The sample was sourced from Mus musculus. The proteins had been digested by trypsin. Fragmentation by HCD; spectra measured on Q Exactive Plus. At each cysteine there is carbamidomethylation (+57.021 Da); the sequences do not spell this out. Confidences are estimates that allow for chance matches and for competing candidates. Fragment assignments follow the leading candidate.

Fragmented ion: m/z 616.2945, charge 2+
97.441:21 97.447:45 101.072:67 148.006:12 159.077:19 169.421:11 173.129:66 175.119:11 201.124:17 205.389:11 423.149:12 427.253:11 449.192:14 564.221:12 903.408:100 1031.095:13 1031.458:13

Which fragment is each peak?
101.07 Q immonium
173.13 a2
175.12 y1
201.12 b2
449.19 y3
564.22 y4
903.41 y7
1031.46 y8

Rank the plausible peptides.
1. TVQPNKDNCR (prob. 99%)

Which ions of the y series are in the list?
y1, y3, y4, y7 and y8.

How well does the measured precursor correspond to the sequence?
We calculate m/z 616.2960, so the error is -2.5 ppm.